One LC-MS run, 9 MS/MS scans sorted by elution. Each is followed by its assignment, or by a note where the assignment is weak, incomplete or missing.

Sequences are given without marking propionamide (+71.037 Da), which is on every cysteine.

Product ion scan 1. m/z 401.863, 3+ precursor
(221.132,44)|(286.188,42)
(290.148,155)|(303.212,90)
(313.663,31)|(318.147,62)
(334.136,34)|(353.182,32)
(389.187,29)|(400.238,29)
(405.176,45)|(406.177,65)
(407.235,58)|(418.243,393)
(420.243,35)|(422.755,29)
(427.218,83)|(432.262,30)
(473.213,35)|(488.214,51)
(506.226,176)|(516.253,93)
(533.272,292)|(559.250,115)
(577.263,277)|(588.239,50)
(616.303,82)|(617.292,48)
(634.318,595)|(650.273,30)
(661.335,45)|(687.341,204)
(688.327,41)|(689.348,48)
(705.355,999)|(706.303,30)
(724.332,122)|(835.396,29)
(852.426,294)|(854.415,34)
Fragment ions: y2 = 303.212, y3 = 418.243, y4 = 533.272, y5 = 634.318, y6 = 705.355, y6^2 = 353.182, y7 = 852.426, y2-NH3 = 286.188, y5-H2O = 616.303, y5-NH3 = 617.292, y6-H2O = 687.341, y6-NH3 = 688.327, y7-NH3 = 835.396, internal TDDR = 488.214
Putative peptide: YSTFATDDRK
Probability: 99%
Modifications: none | Theoretical neutral mass: 1202.5568 Da | Explained intensity: 64% | Protein: Enoyl-CoA hydratase, mitochondrial (ECHS1, P30084) | Protein's organism: Homo sapiens | Measured neutral mass: 1202.567 Da

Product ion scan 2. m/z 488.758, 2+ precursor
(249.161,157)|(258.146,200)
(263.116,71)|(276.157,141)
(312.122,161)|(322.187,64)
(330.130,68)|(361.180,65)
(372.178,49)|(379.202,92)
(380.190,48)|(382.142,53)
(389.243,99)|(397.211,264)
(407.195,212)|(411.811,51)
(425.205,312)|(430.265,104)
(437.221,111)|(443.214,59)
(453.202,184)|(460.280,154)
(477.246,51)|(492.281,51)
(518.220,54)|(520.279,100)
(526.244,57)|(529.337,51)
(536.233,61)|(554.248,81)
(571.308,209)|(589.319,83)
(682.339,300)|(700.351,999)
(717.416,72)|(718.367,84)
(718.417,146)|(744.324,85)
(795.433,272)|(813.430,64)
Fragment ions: no assignments
Putative peptide: none found
Measured neutral mass: 975.501 Da

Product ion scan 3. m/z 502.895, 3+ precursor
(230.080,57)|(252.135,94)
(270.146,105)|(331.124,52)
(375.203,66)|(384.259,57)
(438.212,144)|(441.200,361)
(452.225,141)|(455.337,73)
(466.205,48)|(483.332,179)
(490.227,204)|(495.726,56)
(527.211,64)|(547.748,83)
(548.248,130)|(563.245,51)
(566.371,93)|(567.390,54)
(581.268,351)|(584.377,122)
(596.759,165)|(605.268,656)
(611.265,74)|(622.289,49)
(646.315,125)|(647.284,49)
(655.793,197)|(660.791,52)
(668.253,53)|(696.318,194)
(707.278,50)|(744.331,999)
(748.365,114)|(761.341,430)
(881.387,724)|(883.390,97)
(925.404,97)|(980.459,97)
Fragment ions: y3 = 452.225, y4 = 581.268, y5 = 744.331, y6 = 881.387, y6^2 = 441.200, y7 = 980.459, y8^2 = 547.748, y11^2 = 696.318, b5 = 527.211
Putative peptide: DVTN[Ammonia-loss]NVHYENYR
Probability: 60%
Alternative assignments: DVTNN[Ammonia-loss]VHYENYR (15%)
Too few site-determining ions to place the modification firmly.
Measured neutral mass: 1505.663 Da

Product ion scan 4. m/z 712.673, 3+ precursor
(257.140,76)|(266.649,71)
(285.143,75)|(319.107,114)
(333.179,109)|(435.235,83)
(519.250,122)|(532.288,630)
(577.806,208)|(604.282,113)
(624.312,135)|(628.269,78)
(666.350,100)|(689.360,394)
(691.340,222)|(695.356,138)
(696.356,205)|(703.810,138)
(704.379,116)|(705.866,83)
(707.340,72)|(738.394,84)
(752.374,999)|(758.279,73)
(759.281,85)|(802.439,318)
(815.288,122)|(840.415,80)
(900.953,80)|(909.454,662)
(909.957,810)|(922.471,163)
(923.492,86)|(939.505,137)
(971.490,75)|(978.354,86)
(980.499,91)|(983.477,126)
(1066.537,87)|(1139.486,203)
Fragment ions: y3 = 435.235, y4 = 532.288, y4^2 = 266.649, y5 = 695.356, y6 = 752.374, y8 = 922.471, y10 = 1066.537, y19^2 = 909.454, b3 = 319.107, y19-NH3^2 = 900.953, b13-H2O = 1139.486, prec-CH4SO^3 = 691.340, y19^2+i = 909.957
Putative peptide: GNM[Oxidation]PQR[Dimethyl]GGGGGGSGGIGYPYPR
Probability: 35%
Measured neutral mass: 2134.997 Da

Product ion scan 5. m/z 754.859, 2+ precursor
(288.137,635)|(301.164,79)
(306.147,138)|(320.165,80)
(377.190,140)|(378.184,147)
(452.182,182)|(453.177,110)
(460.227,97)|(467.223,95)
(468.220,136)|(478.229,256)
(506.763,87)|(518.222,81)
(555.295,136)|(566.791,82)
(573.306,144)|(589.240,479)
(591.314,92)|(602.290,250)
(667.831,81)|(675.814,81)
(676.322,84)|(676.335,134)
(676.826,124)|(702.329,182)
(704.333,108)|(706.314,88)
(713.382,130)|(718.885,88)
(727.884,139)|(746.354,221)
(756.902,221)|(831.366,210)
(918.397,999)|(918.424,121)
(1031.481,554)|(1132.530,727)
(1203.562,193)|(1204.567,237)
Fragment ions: y4 = 589.240, y5 = 702.329, y6 = 831.366, y7 = 918.397, y8 = 1031.481, y9 = 1132.530, y10 = 1203.562, y10^2 = 602.290, b3 = 306.147, b5 = 478.229, b6 = 591.314, b3-H2O = 288.137, b6-H2O = 573.306, y10+i = 1204.567
Putative peptide: GTFATLSELH[Oxidation]CDK
Probability: 55%
Measured neutral mass: 1507.703 Da

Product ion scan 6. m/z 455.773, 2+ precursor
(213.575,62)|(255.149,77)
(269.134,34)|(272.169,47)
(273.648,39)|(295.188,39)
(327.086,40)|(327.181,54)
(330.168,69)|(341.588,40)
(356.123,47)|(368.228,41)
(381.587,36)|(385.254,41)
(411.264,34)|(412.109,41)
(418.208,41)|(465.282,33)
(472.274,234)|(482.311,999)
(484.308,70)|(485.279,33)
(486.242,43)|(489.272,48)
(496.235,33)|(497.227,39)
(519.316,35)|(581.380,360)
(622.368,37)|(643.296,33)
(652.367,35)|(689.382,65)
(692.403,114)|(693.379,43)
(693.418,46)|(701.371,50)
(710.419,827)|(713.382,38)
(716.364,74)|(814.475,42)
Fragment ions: y2 = 272.169, y3 = 385.254, y4 = 482.311, y5 = 581.380, y6 = 710.419, b3 = 330.168, y2-NH3 = 255.149, y3-NH3 = 368.228, y4-NH3 = 465.282, y6-H2O = 692.403
Putative peptide: SIEVPIPR
Probability: 99%
Modifications: none | Theoretical neutral mass: 909.5284 Da | Explained intensity: 63% | Protein: Contactin-1 (CNTN1, Q12860) | Protein's organism: Homo sapiens | Measured neutral mass: 909.531 Da

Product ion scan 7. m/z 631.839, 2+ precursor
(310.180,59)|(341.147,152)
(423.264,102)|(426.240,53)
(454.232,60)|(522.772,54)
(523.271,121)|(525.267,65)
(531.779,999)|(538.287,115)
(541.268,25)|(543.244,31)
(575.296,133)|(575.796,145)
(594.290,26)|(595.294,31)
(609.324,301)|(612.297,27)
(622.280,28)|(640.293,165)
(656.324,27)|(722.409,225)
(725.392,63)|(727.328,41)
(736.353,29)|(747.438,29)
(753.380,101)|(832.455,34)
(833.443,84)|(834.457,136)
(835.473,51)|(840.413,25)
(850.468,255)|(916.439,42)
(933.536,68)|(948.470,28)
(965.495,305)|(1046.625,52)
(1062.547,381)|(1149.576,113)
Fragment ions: y2 = 310.180, y3 = 423.264, y4 = 538.287, y5 = 609.324, y6 = 722.409, y7 = 850.468, y8 = 965.495, y9 = 1062.547, y9^2 = 531.779, y10 = 1149.576, y10^2 = 575.296, b5 = 541.268, b7 = 725.392, b8 = 840.413, y7-H2O = 832.455, y7-NH3 = 833.443, y8-NH3 = 948.470, y9-H2O^2 = 522.772, y9-NH3^2 = 523.271, internal PDQ = 341.147, internal PDQL = 454.232, internal PDQLA = 525.267, internal PDQLAD = 640.293, y10^2+i = 575.796
Putative peptide: ISPDQLADLYK
Probability: 99%
Modifications: none | Theoretical neutral mass: 1261.6554 Da | Explained intensity: 84% | Protein: Alpha-enolase (ENO1, P06733) | Protein's organism: Homo sapiens | Measured neutral mass: 1261.663 Da

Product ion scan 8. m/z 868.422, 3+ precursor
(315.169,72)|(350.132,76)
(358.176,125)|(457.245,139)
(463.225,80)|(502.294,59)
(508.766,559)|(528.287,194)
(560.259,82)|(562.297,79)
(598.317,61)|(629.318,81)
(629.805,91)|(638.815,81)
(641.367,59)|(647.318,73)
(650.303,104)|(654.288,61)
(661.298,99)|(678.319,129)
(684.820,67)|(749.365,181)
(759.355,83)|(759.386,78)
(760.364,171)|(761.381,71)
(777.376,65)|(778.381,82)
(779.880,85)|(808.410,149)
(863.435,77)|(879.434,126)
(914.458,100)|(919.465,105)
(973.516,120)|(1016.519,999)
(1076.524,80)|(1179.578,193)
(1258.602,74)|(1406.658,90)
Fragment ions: y6 = 749.365, y8 = 919.465, y9 = 1016.519, y9^2 = 508.766, y10 = 1179.578, b4 = 463.225, b6 = 678.319, b7 = 777.376, y5-NH3 = 661.298, b7-H2O = 759.355, b7-NH3 = 760.364, b14-H2O = 1406.658, internal NTV = 315.169, internal IADR[Deamidated] = 457.245
Putative peptide: DLYANTVLSGGTTMYPGIADR[Deamidated]MQK
Probability: 80%
Measured neutral mass: 2602.244 Da

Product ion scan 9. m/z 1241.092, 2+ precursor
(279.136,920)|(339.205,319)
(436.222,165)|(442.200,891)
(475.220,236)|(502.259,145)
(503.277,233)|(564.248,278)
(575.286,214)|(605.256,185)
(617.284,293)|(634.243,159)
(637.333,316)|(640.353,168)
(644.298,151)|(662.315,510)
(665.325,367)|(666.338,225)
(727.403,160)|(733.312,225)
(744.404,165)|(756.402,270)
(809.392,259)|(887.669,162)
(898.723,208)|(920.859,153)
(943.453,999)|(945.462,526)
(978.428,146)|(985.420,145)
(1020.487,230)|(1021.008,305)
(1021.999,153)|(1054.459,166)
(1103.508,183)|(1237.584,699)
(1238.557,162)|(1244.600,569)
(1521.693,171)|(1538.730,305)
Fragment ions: y2 = 279.136, y3 = 442.200, y4 = 605.256, y5 = 733.312, y7 = 943.453, y10 = 1244.600, b6 = 662.315, b7 = 809.392, b12 = 1237.584, b15 = 1538.730, b6-H2O = 644.298, b15-NH3 = 1521.693, internal PLQ = 339.205, internal PLQYY = 665.325
Putative peptide: VGNVEYFGLGNSPGFPLQYYPY
Probability: 90%
Modifications: none | Theoretical neutral mass: 2480.1689 Da | Explained intensity: 54% | Protein: Sodium/potassium-transporting ATPase subunit beta-1 (ATP1B1, P05026) | Protein's organism: Homo sapiens | Measured neutral mass: 2480.169 Da

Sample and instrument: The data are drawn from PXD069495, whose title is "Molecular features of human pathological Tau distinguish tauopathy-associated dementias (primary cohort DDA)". The sample was sourced from Homo sapiens. Recorded for this sample: material: cerebral cortex; clinical group: Alzheimer disease; extract: sarkosyl-insoluble fraction. The protease here was trypsin. Tandem mass spectra were obtained on timsTOF Pro.